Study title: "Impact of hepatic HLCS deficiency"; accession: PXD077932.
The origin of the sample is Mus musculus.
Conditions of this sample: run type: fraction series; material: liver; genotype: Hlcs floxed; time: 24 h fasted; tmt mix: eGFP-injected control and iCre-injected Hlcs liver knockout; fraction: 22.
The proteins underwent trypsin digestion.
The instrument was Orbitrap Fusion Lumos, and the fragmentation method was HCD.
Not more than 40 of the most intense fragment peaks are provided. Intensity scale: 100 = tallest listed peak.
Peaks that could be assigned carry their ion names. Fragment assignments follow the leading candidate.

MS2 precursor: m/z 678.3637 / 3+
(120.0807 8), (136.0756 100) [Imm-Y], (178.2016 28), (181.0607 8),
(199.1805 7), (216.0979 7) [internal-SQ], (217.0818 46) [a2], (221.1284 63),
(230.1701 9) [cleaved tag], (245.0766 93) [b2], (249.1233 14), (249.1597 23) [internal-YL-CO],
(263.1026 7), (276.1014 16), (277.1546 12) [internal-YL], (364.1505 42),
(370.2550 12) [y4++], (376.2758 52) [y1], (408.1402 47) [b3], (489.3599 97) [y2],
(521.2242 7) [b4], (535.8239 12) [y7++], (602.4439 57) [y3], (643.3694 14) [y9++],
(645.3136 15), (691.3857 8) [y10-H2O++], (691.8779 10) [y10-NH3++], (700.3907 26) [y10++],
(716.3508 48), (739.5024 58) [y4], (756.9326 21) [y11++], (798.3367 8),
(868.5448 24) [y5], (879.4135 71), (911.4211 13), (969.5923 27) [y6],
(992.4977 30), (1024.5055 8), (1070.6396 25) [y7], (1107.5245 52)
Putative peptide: DEYLINSQTTEHIIK(tmt) [99%]
PTMs: a TMT 6/10/11-plex tag on K15
Molecular formula: C87[13C]4H146N21[15N]O30
Calculated monoisotopic mass: 2032.0680 Da
Precursor mass error: +0.6 ppm
Explained intensity: 64%
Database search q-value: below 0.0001
Protein's organism: Mus musculus
Neutral mass: 2032.069 Da
Order not shown by the fragments: D1-E2, S7-Q8